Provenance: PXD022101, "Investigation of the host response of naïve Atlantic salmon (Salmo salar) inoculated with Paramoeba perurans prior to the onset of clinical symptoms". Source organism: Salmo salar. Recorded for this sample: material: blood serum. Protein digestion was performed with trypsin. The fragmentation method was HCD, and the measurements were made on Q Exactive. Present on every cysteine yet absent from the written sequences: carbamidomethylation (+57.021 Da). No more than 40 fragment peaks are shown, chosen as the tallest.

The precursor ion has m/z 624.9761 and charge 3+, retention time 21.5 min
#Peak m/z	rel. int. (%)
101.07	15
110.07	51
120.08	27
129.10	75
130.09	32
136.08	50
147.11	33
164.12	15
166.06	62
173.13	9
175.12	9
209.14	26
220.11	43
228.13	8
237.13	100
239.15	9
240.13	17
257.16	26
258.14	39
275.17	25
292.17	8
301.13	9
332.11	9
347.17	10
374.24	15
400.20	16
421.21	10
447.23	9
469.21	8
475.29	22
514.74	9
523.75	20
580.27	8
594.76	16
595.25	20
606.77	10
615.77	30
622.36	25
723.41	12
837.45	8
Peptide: VHYKEYTDNTFTVQK - high, 99%
Theoretical neutral mass: 1871.9054 Da
Share of listed intensity explained: 66%
Source protein: ferroxidase (cp, A0A1S3KL83)
Protein positions: 465-479
Species: Salmo salar
Neutral mass: 1871.906 Da
Fragment assignments: 101.07 is Q immonium | 110.07 is H immonium | 120.08 is F immonium | 129.10 is y1-H2O | 130.09 is y1-NH3 | 136.08 is Y immonium | 147.11 is y1 | 209.14 is a2 | 228.13 is int. VQ | 237.13 is b2 | 257.16 is y2-H2O | 258.14 is y2-NH3 | 275.17 is y2 | 292.17 is int. YK | 301.13 is int. HY | 374.24 is y3 | 400.20 is b3 | 421.21 is int. YKE | 475.29 is y4 | 622.36 is y5 | 837.45 is y7